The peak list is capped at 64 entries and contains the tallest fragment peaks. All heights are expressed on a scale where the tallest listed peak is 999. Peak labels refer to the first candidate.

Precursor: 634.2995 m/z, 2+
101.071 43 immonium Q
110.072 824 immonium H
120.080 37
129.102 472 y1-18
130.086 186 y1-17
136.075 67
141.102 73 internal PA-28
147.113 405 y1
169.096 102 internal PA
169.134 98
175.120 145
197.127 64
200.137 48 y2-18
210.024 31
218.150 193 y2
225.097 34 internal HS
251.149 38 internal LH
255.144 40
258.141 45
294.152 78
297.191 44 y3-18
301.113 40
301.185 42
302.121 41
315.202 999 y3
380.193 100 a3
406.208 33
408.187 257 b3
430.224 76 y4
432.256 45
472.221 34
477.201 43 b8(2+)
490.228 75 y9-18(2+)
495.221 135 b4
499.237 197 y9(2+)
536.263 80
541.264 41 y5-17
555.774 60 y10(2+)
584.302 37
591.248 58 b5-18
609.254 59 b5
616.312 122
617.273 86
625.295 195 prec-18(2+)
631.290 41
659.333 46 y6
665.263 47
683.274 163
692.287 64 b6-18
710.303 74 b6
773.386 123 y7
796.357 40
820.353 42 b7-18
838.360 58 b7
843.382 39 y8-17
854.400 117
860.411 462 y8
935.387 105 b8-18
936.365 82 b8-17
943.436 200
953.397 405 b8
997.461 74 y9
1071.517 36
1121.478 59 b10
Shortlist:
  (fo)-ELHSNTQDPAK - 0.90
Calculated monoisotopic mass: 1266.5840 Da; Error: +0.3 ppm; Share of listed intensity explained: 78%; Backbone bonds with an ion: 10 of 10; Species: Mus musculus; Measured neutral mass: 1266.584 Da

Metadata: Sample organism: Mus musculus. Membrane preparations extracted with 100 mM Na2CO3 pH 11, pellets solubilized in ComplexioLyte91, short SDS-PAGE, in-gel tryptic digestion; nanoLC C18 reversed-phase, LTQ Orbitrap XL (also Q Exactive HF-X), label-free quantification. Recorded for this sample: genotype: wild type; material: intestine; extract: integral membrane fraction (carbonate-extracted); time: adult. Protease for the digest: trypsin.